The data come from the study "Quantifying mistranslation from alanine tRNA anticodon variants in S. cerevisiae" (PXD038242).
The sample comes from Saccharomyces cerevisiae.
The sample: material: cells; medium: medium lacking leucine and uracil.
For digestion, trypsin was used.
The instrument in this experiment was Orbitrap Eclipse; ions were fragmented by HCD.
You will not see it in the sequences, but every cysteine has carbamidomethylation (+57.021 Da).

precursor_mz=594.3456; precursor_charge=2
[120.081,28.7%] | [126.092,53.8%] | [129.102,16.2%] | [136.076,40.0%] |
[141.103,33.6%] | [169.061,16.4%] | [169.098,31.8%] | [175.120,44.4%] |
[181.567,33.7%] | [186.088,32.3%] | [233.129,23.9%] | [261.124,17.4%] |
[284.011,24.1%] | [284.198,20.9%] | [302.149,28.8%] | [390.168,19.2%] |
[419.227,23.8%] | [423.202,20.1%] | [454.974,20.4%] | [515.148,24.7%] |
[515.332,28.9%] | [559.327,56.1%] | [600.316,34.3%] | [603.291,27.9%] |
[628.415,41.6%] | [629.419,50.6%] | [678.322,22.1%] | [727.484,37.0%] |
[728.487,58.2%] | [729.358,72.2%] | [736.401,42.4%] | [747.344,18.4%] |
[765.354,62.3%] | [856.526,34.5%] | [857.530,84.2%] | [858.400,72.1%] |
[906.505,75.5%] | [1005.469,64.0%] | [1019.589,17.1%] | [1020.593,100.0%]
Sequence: APYEVLK[+42.0106]K[+42.0106]R
Estimated probability: 90%
Next best: none
Elemental formula: C55H90N14O15 | Theoretical neutral mass: 1186.6710 Da | Explained intensity: 23% | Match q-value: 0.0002 | Source protein: Nicotinamide riboside kinase (NRK1, P53915) | Protein positions: 150-158 | Order not shown by the fragments: A1-P2
Ion assignments: 126.092 [immonium K(ac)-NH3] | 136.076 [immonium Y] | 141.103 [a2] | 169.098 [b2] | 175.120 [y1] | 515.332 [y3] | 628.415 [y4] | 727.484 [y5] | 856.526 [y6] | 1019.589 [y7]